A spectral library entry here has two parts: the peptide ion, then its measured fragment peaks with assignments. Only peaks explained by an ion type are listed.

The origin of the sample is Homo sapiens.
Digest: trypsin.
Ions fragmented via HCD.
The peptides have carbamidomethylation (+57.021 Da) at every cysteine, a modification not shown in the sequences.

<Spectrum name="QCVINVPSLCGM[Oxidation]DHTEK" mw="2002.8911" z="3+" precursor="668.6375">
<productMz>101.071 110.071 129.102 130.086 133.043 147.113 157.097 167.082 185.092 185.164 186.124 197.128 201.123 213.159 214.118 228.134 258.146 272.070 289.096 327.202 371.138 377.203 388.165 483.237 484.222 514.260 553.736 597.283 613.777 615.290 636.768 645.776 695.307 696.349 697.332 714.357 833.342 880.431 929.375 975.354 993.366 1106.455 1193.497 1226.536 1290.541</productMz>
<intensity>0.071 0.150 0.387 0.172 0.169 0.286 0.241 0.123 0.159 0.173 0.185 0.113 0.077 0.142 0.119 0.235 0.079 0.422 0.157 0.251 0.554 0.089 0.113 0.151 0.094 0.244 0.086 0.397 0.364 0.073 0.097 1.000 0.082 0.384 0.227 0.222 0.178 0.111 0.179 0.078 0.423 0.120 0.114 0.216 0.553</intensity>
<ion>"a1" "immonium H" "y1-H2O" "y1-NH3" "immonium C(cam)" "y1" "int(PS-CO)" "int(PS-H2O)" "int(PS)" "int(VI-CO)" "int(NV-CO)" "int(VP)" "int(SL)" "int(VI)" "int(NV)" "int(IN)" "y2-H2O" "b2-NH3" "b2" "int(VIN)" "b3-NH3" "y3" "b3" "b4-H2O" "b4-NH3" "y4" "y9++" "b5-H2O" "y11-CH4SO++" "b5" "y11-H2O++" "y11++" "y12++" "b6-H2O" "b6-NH3" "b6" "y7" "b8-H2O" "y8-CH4SO" "y8-H2O" "y8" "y9" "y10" "y11-CH4SO" "y11"</ion>
</Spectrum>
Reliability: 99%

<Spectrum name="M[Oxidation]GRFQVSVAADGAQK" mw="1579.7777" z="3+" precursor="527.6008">
<productMz>101.071 120.081 129.102 130.086 147.113 258.144 318.650 329.181 402.694 403.231 411.698 518.253 589.293 636.288 660.329 735.361 759.394 822.390 846.422</productMz>
<intensity>0.129 0.294 1.000 0.360 0.469 0.140 0.057 0.063 0.102 0.104 0.061 0.098 0.145 0.159 0.345 0.090 0.092 0.076 0.089</intensity>
<ion>"immonium Q" "immonium F" "y1-H2O" "y1-NH3" "y1" "y2-NH3" "b5++" "y3-NH3" "b7-H2O++" "y4" "b7++" "y5" "y6" "b5" "y7" "b6" "y8" "b7" "y9"</ion>
</Spectrum>
Reliability: 99%

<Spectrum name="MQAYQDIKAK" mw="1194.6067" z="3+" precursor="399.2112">
<productMz>101.072 104.053 129.103 130.087 136.076 147.113 200.140 201.125 218.150 230.168 243.080 260.106 328.234 331.143 342.706 343.198 346.245 351.711 357.177 363.167 407.157 428.251 433.244 459.329 468.763 523.785 524.280 574.358 684.402 685.389 702.418 865.472</productMz>
<intensity>0.194 0.917 1.000 0.299 0.923 0.546 0.045 0.078 0.254 0.169 0.115 0.206 0.063 0.119 0.060 0.127 0.222 0.062 0.043 0.056 0.072 0.048 0.108 0.216 0.106 0.116 0.187 0.343 0.059 0.232 0.269 0.092</intensity>
<ion>"immonium Q" "immonium M" "y1-H2O" "y1-NH3" "immonium Y" "y1" "y2-H2O" "y2-NH3" "y2" "y4++" "b2-NH3" "b2" "y3-H2O" "b3" "y6-H2O++" "y6-NH3++" "y3" "y6++" "int(QDI)" "int(QAY)" "int(YQD)" "int(DIKA)" "y7++" "y4" "y8++" "y9-H2O++" "y9-NH3++" "y5" "y6-H2O" "y6-NH3" "y6" "y7"</ion>
</Spectrum>
Reliability: 99%

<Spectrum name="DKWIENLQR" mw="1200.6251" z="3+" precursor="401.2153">
<productMz>102.055 112.087 158.092 159.091 175.119 226.118 227.102 244.129 285.167 286.151 303.177 412.197 416.261 430.208 513.278 515.298 530.304 543.291 641.336 642.319 659.345 672.332</productMz>
<intensity>0.788 0.113 0.120 0.357 0.738 0.359 0.097 0.395 0.091 0.549 0.906 0.145 0.576 0.517 0.375 0.155 1.000 0.375 0.136 0.385 0.205 0.132</intensity>
<ion>"immonium E" "immonium R-NH3" "y1-NH3" "immonium W" "y1" "b2-H2O" "b2-NH3" "b2" "y2-H2O" "y2-NH3" "y2" "b3-H2O" "y3" "b3" "y4-NH3" "a4" "y4" "b4" "y5-H2O" "y5-NH3" "y5" "b5"</ion>
</Spectrum>
Reliability: 99%

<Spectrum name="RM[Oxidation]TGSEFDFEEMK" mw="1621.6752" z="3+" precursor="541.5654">
<productMz>102.055 104.053 120.081 129.102 130.086 147.113 159.076 189.087 199.071 217.081 235.107 249.123 260.143 263.102 275.126 277.118 278.153 304.143 330.639 389.186 392.145 398.214 405.192 406.160 407.197 462.213 485.245 518.226 521.184 531.233 536.239 549.244 614.289 650.291 660.279 678.286 683.302 780.321 798.332 825.352 876.382 940.383 945.400</productMz>
<intensity>0.103 0.032 1.000 0.175 0.095 0.145 0.028 0.017 0.056 0.019 0.079 0.035 0.016 0.112 0.017 0.048 0.115 0.019 0.041 0.066 0.040 0.028 0.021 0.044 0.050 0.094 0.040 0.042 0.039 0.074 0.150 0.118 0.165 0.049 0.030 0.352 0.180 0.016 0.263 0.025 0.038 0.047 0.092</intensity>
<ion>"immonium E" "immonium M" "immonium F" "y1-H2O" "y1-NH3" "y1" "int(TG)" "int(SE-CO)" "int(SE-H2O)" "int(SE)" "int(FD-CO)" "int(EF-CO)" "y2-H2O" "int(FD)" "b5++" "int(EF)" "y2" "b2" "b6-H2O++" "y3-H2O" "int(EFD)" "b4-CH4SO" "b3" "int(FEE)" "y3" "b4" "b5-CH4SO" "y4-H2O" "int(DFEE)" "b5-H2O" "y4" "b5" "b6-CH4SO" "a6" "y11++" "b6" "y5" "y6-H2O" "y6" "b7" "b8-CH4SO" "b8" "y7"</ion>
</Spectrum>
Reliability: 99%